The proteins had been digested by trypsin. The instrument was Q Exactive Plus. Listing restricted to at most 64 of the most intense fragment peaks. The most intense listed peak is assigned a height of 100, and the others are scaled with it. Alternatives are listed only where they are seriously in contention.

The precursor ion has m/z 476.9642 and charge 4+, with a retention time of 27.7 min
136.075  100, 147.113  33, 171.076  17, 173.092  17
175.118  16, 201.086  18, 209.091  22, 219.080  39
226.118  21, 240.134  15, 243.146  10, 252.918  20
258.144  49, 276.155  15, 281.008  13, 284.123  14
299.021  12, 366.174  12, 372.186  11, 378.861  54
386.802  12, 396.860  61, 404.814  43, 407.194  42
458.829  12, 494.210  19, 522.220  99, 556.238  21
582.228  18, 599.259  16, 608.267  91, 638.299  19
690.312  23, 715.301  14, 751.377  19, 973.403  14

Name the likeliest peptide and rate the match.
NKEEAYDHLDPADMEK (confidence 99%)

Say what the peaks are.
Imm-Y (136.08); y1 (147.11); internal EA-CO (173.09); internal EA (201.09); b2-NH3 (226.12); b2 (243.15); y2-H2O (258.14); y2 (276.16); internal DPA (284.12); internal DHL (366.17); b3 (372.19); y3 (407.19); b8^2 (494.21); y4 (522.22); b10-H2O^2 (599.26); b10^2 (608.27); y6 (690.31)

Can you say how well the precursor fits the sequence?
The m/z calculates to 476.9637, so the error is +1.0 ppm.